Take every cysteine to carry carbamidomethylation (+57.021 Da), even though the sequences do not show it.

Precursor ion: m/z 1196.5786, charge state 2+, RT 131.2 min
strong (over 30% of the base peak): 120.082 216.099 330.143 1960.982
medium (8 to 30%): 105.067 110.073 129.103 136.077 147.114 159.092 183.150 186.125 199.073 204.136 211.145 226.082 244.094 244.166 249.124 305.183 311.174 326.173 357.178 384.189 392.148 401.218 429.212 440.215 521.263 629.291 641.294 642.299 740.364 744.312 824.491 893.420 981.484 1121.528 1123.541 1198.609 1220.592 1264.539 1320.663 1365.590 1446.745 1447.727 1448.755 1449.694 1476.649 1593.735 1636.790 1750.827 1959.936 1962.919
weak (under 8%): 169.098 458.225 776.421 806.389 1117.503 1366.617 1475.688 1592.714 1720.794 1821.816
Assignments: y_1 +K (147.114), y_5 (629.291), y_6 +D (744.312), y_9 +LEM (1117.503), y_10 +F (1264.539), y_11 +T (1365.590), y_13 +VQ (1592.714), y_14 +Q (1720.794), y_15 +T (1821.816), b_2 +EN (244.094), b_3 +L (357.178), b_4 +T (458.225), y_1-H2O (129.103), y_12-NH3 (1476.649), y_19-NH3^2 (1123.541), b_2-H2O (226.082), b_4-H2O (440.215), a_2 (216.099), imm H (110.073), imm F (120.082)
Proposed peptide: ENLTLTQVQTFLEMDSHEEK (very high)
Calculated mass: 2391.1264 Da
Cleavages seen: 12 of 19
Source protein: Coatomer subunit delta (RET2, A0A1D8PND9)
Species: Candida albicans
Stretches of unproven order: E1-N2, V8-Q9, L12-M14, S16-E19

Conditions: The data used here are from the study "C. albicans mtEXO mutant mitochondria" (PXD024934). Species of origin: Candida albicans. Sample details: material: isolated mitochondria; extract: FASP trypsin digest. Enzymatic digestion was performed using trypsin. The instrument was LTQ Orbitrap Elite, and the fragmentation method was HCD.